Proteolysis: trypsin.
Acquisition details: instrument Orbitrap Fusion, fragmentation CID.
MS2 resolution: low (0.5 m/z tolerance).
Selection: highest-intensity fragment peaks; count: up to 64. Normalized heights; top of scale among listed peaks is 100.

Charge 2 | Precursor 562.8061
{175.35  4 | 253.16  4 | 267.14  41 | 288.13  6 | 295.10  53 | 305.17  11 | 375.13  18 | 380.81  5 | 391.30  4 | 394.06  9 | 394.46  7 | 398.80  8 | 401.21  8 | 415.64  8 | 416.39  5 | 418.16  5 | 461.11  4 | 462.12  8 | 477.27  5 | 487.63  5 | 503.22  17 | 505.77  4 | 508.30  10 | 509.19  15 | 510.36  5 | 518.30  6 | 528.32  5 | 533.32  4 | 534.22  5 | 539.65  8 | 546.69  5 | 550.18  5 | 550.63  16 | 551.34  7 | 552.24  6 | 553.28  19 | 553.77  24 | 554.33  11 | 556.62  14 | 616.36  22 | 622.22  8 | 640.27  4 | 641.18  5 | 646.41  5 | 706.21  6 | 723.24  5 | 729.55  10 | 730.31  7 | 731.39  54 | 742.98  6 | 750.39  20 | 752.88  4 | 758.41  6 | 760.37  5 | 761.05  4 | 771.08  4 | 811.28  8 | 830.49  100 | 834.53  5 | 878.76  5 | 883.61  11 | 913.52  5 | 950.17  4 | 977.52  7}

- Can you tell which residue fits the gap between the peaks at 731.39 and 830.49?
  The match is valine (V): gap 99.10, residue mass 99.07.

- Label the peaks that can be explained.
  267.14 (a2) | 288.13 (y2) | 295.10 (b2) | 375.13 (y3) | 394.06 (b3) | 503.22 (y4) | 509.19 (b4) | 510.36 (b4 isotope) | 553.77 (precursor-H2O++) | 616.36 (y5) | 622.22 (b5) | 731.39 (y6) | 750.39 (b6) | 830.49 (y7) | 977.52 (y8)

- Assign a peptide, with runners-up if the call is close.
  #1 FFVDLQSIR 99%

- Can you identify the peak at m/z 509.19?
  The m/z 509.19 peak is b4, meaning the first 4 residues (FFVD), charge 1+.